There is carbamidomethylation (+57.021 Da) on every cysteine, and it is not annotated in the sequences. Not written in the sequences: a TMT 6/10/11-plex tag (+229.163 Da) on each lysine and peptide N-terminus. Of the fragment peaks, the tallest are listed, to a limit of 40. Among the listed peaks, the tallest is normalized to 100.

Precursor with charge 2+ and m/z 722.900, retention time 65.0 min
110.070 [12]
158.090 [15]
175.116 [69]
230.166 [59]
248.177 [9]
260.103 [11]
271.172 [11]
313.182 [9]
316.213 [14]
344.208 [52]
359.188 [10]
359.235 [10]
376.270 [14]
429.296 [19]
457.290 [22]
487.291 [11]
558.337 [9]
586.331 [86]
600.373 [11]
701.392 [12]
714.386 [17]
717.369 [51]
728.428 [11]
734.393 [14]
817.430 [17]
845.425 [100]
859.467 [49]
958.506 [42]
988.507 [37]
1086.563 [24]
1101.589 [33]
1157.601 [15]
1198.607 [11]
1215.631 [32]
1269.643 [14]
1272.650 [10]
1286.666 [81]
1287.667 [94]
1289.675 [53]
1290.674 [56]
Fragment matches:
ion	m/z
y1-NH3	158.090
y1	175.116
tag ion	230.166
int(MQ)	260.103
y2-NH3	271.172
int(LQA)	313.182
a1	316.213
b1	344.208
y3	359.235
a2	429.296
b2	457.290
y4	487.291
a3	558.337
b3	586.331
y5	600.373
p-NH3 2+	714.386
b4	717.369
y6	728.428
a5	817.430
b5	845.425
y7	859.467
b6	958.506
y8	988.507
b7	1086.563
y9	1101.589
b8	1157.601
Best candidate: NIEMQLQAIR 99%
Chemical formula: C59[13C]4H110N17[15N]O18S; Share of listed intensity explained: 66%; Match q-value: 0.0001; Source protein: Cilia- and flagella-associated protein 36 (Cfap36, Q8C6E0); Protein positions: 117-126; Species: Mus musculus

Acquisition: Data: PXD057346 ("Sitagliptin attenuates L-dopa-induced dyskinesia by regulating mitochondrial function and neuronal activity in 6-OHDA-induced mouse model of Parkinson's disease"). Species of origin: Mus musculus. Digestion: trypsin. Peptides were fragmented with HCD and the spectra were recorded on Orbitrap Exploris 240.